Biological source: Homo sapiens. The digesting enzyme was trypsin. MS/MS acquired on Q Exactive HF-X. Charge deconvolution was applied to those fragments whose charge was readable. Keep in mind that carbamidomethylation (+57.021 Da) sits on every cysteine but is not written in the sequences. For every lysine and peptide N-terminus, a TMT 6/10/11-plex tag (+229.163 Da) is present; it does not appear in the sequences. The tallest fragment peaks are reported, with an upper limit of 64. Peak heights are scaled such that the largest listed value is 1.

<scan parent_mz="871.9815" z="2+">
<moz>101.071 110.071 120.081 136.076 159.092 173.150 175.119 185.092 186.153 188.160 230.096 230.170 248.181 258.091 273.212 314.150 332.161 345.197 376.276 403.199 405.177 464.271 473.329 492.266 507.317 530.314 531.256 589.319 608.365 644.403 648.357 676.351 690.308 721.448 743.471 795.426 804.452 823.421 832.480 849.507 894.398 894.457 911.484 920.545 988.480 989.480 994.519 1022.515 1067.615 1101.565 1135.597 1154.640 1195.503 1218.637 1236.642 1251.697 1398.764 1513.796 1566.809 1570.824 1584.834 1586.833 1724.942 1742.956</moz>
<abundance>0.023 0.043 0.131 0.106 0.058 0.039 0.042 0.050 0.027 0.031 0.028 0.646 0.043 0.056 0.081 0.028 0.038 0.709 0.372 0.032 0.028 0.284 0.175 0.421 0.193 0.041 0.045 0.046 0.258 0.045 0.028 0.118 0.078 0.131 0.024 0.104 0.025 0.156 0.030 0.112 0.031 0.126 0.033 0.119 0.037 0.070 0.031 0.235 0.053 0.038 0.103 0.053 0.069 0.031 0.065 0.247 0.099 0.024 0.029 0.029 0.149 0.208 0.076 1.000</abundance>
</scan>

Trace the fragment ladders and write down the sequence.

The precursor, m/z 871.9815 with charge state 2+, has neutral mass 1741.948 Da.

y series read C-terminus first; origin at water plus a proton (19.018):
y1 376.276: +357.258 = K(+229.16)
y2 507.317: +131.041 = M
y3 608.365: +101.048 = T
y4 721.448: +113.083 = L/I
y5 849.507: +128.059 = Q
y6 920.545: +71.038 = A
y7 1067.615: +147.070 = F
y8 1154.640: +87.025 = S
y9 1251.697: +97.057 = P
y10 1398.764: +147.067 = F
Subtract the last y ion from the whole peptide (MH+): 344.19 = D with the terminal +229.16

b ladder (N-terminus first), start = proton (1.007):
b1 345.197: +344.190 = D with the terminal +229.16
b2 492.266: +147.069 = F
b3 589.319: +97.053 = P
b4 676.351: +87.032 = S
b5 823.421: +147.070 = F
b6 894.457: +71.036 = A
b7 1022.515: +128.058 = Q
b8 1135.597: +113.082 = L/I
b9 1236.642: +101.045 = T
Remaining mass between the last b ion and MH+ - H2O: 488.30 = possibly K(+229.16) + M

We match the spectrum to DFPSFAQLTMK, calculated mass 1741.948 Da. Telling L from I takes more than these masses.

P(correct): 99%
Interpreted peaks:
y1	376.276
y2	507.317
y3	608.365
y4	721.448
y5	849.507
y6	920.545
y7	1067.615
y8	1154.640
y9	1251.697
y10	1398.764
b1	345.197
b2	492.266
b3	589.319
b4	676.351
b5	823.421
b6	894.457
b7	1022.515
b8	1135.597
b9	1236.642
y5-NH3	832.480
b9-H2O	1218.637
a2	464.271
a4	648.357
a5	795.426
a7	994.519
precursor	1742.956
int PS	185.092
int FPS-H2O	314.150
int FPS	332.161
int PSFA	403.199
int PSFAQ	531.256
immonium Q	101.071
immonium F	120.081
intact tag	230.170